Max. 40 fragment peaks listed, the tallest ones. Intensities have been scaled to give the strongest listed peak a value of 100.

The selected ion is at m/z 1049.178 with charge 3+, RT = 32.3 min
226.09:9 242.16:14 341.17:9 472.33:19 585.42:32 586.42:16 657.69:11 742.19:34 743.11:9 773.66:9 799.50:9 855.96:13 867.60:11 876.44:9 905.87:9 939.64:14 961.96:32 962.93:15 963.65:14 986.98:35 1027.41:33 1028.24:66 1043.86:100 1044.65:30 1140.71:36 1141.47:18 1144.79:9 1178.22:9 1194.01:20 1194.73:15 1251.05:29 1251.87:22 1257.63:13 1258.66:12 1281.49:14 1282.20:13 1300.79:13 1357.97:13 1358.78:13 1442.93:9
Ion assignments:
* 472.33 = y4+
* 585.42 = y5+
* 1257.63 = y12+
* 742.19 = y14++
* 1027.41 = y20++
* 1194.01 = y23++
* 1251.05 = y24++
* 1357.97 = y26++
* 905.87 = y26+++
* 986.98 = y29+++
* 1144.79 = b23++
* 1281.49 = b26++
* 1442.93 = b29++
* 242.16 = b3-H2O+
* 586.42 = y5+ iso1
* 1258.66 = y12+ iso1
Candidate sequences:
- STAATDVNGFKPSGSENPKNNGNSADLPLSR, probability 0.90
Backbone bonds with an ion: 11 of 30
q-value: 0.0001
Protein's organism: Mus musculus
Observed mass: 3144.512 Da

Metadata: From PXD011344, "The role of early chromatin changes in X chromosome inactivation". Species of origin: Mus musculus. Recorded for this sample: strain: TX1072 female embryonic stem cell line or derived clone; material: embryonic stem cell nuclear extract; extract: anti-FLAG immunoprecipitation, on-bead digest. Enzyme used for proteolysis: trypsin. Peptides were fragmented with HCD and the spectra were recorded on Orbitrap Fusion. Fragment m/z values are accurate only to about 0.5.